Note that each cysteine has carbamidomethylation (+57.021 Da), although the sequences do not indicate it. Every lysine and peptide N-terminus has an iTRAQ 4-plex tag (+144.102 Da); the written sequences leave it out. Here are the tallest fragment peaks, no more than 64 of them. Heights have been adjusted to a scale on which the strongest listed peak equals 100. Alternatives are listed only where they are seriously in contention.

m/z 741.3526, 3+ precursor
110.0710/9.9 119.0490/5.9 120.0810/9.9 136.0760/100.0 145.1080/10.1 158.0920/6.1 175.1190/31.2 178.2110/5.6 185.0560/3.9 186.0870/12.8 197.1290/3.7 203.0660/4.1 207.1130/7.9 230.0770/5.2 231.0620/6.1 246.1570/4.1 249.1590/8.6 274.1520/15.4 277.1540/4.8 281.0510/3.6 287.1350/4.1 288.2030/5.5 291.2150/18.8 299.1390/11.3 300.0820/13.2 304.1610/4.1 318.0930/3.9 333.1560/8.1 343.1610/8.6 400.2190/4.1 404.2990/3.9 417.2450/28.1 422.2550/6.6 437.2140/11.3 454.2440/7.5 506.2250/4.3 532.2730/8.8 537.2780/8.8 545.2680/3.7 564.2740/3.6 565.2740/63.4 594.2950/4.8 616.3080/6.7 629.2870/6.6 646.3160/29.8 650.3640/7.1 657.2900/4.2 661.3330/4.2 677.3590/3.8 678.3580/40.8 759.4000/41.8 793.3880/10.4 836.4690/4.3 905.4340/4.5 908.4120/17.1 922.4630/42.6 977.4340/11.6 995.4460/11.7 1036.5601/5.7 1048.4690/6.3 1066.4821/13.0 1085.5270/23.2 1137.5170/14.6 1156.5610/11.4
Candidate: EYQLN(deam)DSAAYYLNDLER
Assignment confidence: almost certain, 99%
Lower-ranked matches: none
Modifications: deamidation on N5
Formula: C95[13C]3H144N23[15N]O35
Calculated monoisotopic mass: 2221.0297 Da
Matched intensity: 81%
Bonds covered: 16 of 16
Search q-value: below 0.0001
Protein: Guanine nucleotide-binding protein G(i) subunit alpha-2 (Gnai2, P08752)
Protein's organism: Mus musculus
Fragment ions: y1+ at 175.1190, y2+ at 304.1610, y3+ at 417.2450, y4+ at 532.2730, y5+ at 646.3160, y6+ at 759.4000, y7+ at 922.4630, y8+ at 1085.5270, y9+ at 1156.5610, b1+ at 274.1520, b2+ at 437.2140, b3+ at 565.2740, b4+ at 678.3580, b5+ at 793.3880, b6+ at 908.4120, b7+ at 995.4460, b8+ at 1066.4821, b9+ at 1137.5170, y1-NH3+ at 158.0920, y2-NH3+ at 287.1350, y3-NH3+ at 400.2190, y5-NH3+ at 629.2870, y7-NH3+ at 905.4340, b4-NH3+ at 661.3330, b7-H2O+ at 977.4340, b8-H2O+ at 1048.4690, a1+ at 246.1570, a3+ at 537.2780, a4+ at 650.3640, internal DS-H2O at 185.0560, internal DS at 203.0660, internal ND at 230.0770, internal N(deam)D at 231.0620, internal YL-CO at 249.1590, internal YL at 277.1540, internal N(deam)DS-H2O at 300.0820, internal N(deam)DS at 318.0930, internal LND at 343.1610, internal YLND at 506.2250, Imm-Y at 136.0760, cleaved tag at 145.1080

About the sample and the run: Origin (species): Mus musculus. Recorded for this sample: material: sperm; itraq mix: Cmtm4 knockout and wild type. Digest: trypsin. The mass spectrometer used for acquisition was Q Exactive.